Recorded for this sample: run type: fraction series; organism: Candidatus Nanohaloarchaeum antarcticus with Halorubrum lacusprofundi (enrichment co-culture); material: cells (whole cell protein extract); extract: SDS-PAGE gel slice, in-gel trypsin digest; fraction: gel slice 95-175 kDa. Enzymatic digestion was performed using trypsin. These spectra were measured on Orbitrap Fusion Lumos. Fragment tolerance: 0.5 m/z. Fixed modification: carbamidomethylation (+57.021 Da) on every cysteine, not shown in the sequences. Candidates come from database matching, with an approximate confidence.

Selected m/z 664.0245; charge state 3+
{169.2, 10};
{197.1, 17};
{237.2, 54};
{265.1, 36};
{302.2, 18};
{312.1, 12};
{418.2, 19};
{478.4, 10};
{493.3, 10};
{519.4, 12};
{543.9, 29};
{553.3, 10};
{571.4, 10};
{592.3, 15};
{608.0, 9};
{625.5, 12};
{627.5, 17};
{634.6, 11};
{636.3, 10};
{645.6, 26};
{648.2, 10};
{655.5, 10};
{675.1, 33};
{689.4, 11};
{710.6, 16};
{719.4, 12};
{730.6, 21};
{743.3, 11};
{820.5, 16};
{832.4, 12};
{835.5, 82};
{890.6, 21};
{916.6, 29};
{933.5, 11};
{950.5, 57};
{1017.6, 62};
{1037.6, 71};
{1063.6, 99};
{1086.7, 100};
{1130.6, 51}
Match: DGEVVAAPTLPLSLSIDHR [90%]
Modifications: none; Theoretical neutral mass: 1989.0531 Da; Explained intensity: 20%; Bonds covered: 7 of 18; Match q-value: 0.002; Measured neutral mass: 1989.052 Da; Stretches of unproven order: D1-E3, V4-A6, T9-L10, P11-L14, S15-D17, H18-R19
Annotated peaks: 1037.6 = y9; 675.1 = y12^2; 418.2 = y11^3; 302.2 = b3; 627.5 = y5; 710.6 = y13^2; 519.4 = y9^2; 312.1 = y2; 553.3 = b6-H2O; 571.4 = b6